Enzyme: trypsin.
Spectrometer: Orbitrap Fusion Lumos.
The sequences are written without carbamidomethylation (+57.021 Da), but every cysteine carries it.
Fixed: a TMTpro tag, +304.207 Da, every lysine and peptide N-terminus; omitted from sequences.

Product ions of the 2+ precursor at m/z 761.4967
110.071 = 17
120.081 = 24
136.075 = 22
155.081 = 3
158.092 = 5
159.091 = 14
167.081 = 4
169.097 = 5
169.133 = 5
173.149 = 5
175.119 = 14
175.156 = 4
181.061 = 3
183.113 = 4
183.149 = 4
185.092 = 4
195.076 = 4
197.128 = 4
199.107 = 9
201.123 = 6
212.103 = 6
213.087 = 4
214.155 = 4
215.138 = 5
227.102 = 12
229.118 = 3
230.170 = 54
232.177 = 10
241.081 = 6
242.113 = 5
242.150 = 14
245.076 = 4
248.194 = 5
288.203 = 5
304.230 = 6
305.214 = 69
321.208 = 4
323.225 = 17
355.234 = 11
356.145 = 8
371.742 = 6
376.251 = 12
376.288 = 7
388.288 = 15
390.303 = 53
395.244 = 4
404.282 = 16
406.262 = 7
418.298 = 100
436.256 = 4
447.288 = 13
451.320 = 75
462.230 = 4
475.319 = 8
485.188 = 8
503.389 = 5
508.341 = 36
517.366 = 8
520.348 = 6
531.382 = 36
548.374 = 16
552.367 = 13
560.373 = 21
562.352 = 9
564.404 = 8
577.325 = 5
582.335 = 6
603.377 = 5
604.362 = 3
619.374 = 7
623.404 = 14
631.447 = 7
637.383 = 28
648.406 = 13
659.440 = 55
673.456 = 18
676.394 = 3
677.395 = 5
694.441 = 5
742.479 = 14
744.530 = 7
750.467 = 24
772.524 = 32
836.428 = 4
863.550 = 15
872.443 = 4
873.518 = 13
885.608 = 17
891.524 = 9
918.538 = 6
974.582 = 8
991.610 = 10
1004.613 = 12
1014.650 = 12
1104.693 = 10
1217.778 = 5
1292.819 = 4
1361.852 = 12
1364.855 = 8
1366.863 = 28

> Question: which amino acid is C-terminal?
The residue is lysine (K).

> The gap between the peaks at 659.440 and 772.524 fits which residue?
Taking the difference yields 113.084, in agreement with leucine or isoleucine (L/I), residue mass 113.084.

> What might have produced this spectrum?
#1 IIQLIEGK | 99%

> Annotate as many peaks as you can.
whole tag at 305.214, int(IQL) at 355.234, a1 at 390.303, b1 at 418.298, y1 at 451.320, a2 at 503.389, y2 at 508.341, b2 at 531.382, y3-H2O at 619.374, a3 at 631.447, y3 at 637.383, b3 at 659.440, a4 at 744.530, y4 at 750.467, b4 at 772.524, y5 at 863.550, b5 at 885.608, y6-NH3 at 974.582, y6 at 991.610, b6 at 1014.650, y7 at 1104.693
Likely co-fragmented peptide: AAILSMLPEEEVAATK, charge 3, m/z 761.10; its peaks: b2 at 447.288, y2 at 552.367, b3 at 560.373, y3 at 623.404, b4 at 673.456, y4 at 694.441, b6 at 891.524, b7 at 1004.613